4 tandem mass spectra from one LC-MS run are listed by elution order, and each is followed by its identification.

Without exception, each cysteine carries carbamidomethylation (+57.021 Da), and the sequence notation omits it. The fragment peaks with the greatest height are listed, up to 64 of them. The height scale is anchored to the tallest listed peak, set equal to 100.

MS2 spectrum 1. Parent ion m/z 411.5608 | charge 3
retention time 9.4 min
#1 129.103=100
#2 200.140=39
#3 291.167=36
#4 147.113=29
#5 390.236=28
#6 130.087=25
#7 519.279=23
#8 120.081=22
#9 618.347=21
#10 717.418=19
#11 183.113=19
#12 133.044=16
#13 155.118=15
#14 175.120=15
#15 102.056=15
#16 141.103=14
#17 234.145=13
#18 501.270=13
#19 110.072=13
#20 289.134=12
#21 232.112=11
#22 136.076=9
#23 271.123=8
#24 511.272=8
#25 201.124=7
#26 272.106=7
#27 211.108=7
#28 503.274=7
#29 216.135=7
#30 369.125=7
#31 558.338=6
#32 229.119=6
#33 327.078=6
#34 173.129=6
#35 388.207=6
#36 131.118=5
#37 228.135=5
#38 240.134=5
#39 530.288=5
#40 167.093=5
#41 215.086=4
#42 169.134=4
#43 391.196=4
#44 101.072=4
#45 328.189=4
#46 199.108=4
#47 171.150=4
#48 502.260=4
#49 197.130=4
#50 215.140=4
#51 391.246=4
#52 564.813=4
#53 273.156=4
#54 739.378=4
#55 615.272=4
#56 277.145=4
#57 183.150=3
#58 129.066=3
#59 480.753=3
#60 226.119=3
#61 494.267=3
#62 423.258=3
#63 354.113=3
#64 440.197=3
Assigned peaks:
- 147.11: y1
- 234.15: y2
- 291.17: y3
- 390.24: y4
- 519.28: y5
- 618.35: y6
- 717.42: y7
- 423.26: y8^2+
- 503.27: y9^2+
- 228.14: b2
- 129.10: y1-H2O
- 130.09: y1-NH3
- 216.14: y2-H2O
- 273.16: y3-H2O
- 501.27: y5-H2O
- 494.27: y9-H2O^2+
- 211.11: b2-NH3
- 200.14: a2
- 201.12: int. VE-CO
- 229.12: int. VE
- 289.13: int. CK
- 328.19: int. VVE
- 102.06: immonium E
- 133.04: immonium C(cam)
Candidate peptides:
1) NICKVVEVGSK (0.99)
Modifications: only the fixed ones | Intensity explained: 62% | Precursor neutral mass: 1231.661 Da

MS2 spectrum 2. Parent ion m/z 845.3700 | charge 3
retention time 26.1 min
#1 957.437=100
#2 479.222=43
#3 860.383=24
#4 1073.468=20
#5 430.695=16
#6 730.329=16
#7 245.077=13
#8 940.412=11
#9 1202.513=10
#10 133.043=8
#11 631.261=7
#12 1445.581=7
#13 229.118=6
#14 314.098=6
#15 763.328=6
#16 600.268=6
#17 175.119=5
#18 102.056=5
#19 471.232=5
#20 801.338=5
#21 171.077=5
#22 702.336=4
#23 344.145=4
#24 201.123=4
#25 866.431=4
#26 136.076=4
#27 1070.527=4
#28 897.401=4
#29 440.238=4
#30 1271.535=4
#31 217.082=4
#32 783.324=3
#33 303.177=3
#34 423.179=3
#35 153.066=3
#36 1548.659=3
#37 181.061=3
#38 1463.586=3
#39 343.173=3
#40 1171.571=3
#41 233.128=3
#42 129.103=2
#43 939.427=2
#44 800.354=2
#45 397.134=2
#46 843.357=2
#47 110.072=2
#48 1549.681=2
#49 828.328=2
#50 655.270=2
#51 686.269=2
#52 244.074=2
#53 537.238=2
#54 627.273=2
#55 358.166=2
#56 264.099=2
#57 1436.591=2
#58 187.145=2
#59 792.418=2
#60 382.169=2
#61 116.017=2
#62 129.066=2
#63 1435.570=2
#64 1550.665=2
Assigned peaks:
- 175.12: y1
- 303.18: y2
- 440.24: y3
- 600.27: y4
- 763.33: y5
- 382.17: y5^2+
- 860.38: y6
- 430.70: y6^2+
- 957.44: y7
- 479.22: y7^2+
- 1070.53: y8
- 1171.57: y9
- 343.17: b3
- 471.23: b4
- 631.26: b5
- 730.33: b6
- 423.18: b7^2+
- 1073.47: b9
- 537.24: b9^2+
- 1202.51: b10
- 1463.59: b12
- 843.36: y6-NH3
- 828.33: b7-NH3
- 1445.58: b12-H2O
- 702.34: a6
- 201.12: int. DI-CO
- 217.08: int. DE-CO
- 229.12: int. DI
- 245.08: int. DE
- 344.15: int. DID
- 655.27: int. PPYCH
- 686.27: int. PYCHQ
- 783.32: int. PPYCHQ
- 102.06: immonium E
- 110.07: immonium H
- 133.04: immonium C(cam)
- 136.08: immonium Y
Candidate peptides:
1) RGEQCVDIDECTIPPYCHQR picked at isotope +1 (0.90)
Modifications: only the fixed ones | Intensity explained: 82% | Precursor neutral mass: 2533.088 Da (M+1 peak)

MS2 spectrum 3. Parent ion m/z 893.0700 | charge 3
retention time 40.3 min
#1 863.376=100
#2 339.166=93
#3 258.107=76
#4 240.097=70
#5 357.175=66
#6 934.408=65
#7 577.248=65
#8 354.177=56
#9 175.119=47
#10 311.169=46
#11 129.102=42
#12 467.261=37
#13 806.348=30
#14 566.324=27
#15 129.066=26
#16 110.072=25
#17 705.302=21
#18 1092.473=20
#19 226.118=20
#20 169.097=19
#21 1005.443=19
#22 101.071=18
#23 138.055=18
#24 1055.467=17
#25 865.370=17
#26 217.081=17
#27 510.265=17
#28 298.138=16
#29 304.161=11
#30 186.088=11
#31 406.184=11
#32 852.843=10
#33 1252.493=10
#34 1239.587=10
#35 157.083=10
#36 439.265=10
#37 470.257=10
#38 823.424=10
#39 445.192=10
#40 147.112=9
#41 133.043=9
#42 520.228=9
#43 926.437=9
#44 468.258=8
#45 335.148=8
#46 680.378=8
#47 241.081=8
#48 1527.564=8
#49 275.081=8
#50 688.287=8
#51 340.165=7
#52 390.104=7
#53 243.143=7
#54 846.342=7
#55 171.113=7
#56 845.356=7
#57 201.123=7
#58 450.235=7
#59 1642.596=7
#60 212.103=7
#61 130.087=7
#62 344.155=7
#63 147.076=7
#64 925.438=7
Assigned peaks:
- 175.12: y1
- 335.15: y2
- 406.18: y3
- 520.23: y4
- 577.25: y5
- 705.30: y6
- 806.35: y7
- 863.38: y8
- 934.41: y9
- 1005.44: y10
- 1092.47: y11
- 1252.49: y12
- 1527.56: y14
- 258.11: b2
- 357.18: b3
- 470.26: b4
- 823.42: b8
- 688.29: y6-NH3
- 845.36: y8-H2O
- 846.34: y8-NH3
- 240.10: b2-H2O
- 241.08: b2-NH3
- 339.17: b3-H2O
- 129.07: int. AG
- 169.10: int. PA
- 186.09: int. GQ
- 226.12: int. PAG
- 275.08: int. NC
- 344.16: int. GTQG
- 354.18: int. PAGQ
- 390.10: int. NCD
- 467.26: int. PAGQI
- 566.32: int. PAGQIV
- 101.07: immonium Q
- 133.04: immonium C(cam)
Candidate peptides:
1) EQVLPAGQIVNCDCSAAGTQGNACR picked at isotope +1 (0.90)
Modifications: only the fixed ones | Intensity explained: 73% | Precursor neutral mass: 2676.188 Da (M+1 peak)

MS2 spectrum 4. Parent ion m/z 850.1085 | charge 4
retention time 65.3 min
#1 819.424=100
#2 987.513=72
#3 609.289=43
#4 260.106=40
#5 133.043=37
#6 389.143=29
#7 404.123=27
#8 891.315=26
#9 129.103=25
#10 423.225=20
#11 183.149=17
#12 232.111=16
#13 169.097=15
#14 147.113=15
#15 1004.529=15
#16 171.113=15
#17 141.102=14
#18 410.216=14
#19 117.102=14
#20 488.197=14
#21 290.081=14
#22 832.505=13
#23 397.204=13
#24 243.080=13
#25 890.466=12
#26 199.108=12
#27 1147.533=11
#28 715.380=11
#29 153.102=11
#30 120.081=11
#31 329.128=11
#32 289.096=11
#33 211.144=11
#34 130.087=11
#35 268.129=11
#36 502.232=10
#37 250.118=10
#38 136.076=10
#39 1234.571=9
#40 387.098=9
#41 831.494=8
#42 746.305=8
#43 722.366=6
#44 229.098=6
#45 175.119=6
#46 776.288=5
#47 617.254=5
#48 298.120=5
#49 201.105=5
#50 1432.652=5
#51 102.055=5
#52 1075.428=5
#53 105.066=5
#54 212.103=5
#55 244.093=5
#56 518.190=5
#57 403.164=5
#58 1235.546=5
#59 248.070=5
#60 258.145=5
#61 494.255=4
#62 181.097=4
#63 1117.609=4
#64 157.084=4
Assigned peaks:
- 147.11: y1
- 423.23: y3
- 609.29: y5
- 722.37: y6
- 819.42: y7
- 410.22: y7^2+
- 890.47: y8
- 987.51: y9
- 494.26: y9^2+
- 1147.53: y10
- 1234.57: y11
- 1432.65: y13
- 260.11: b2
- 389.14: b3
- 502.23: b4
- 617.25: b5
- 746.31: b6
- 1075.43: b9
- 129.10: y1-H2O
- 130.09: y1-NH3
- 258.15: y2-H2O
- 232.11: a2
- 141.10: int. PA-CO
- 169.10: int. PA
- 171.11: int. IG
- 181.10: int. TP-H2O
- 183.15: int. PI-CO
- 199.11: int. TP
- 201.11: int. PM-CO
- 211.14: int. PI
- 229.10: int. PM
- 244.09: int. EN
- 248.07: int. SC
- 289.10: int. CQ
- 290.08: int. CE
- 329.13: int. CPA
- 403.16: int. CEL
- 404.12: int. CQD
- 488.20: int. PMCV
- 518.19: int. CELD
- 776.29: int. PMCVCQ
- 102.06: immonium E
- 120.08: immonium F
- 133.04: immonium C(cam)
Candidate peptides:
1) VCELDENNTPMCVCQDPTSCPAPIGEFEK (0.99)
Modifications: only the fixed ones | Intensity explained: 79% | Precursor neutral mass: 3396.405 Da

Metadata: The sample analysed here came from Homo sapiens. Sample details: strain: HUVEC (primary human umbilical vein endothelial cells); treatment: untreated; method: shotgun LC-MS/MS, Q Exactive. Proteolysis: trypsin. Fragmentation: HCD.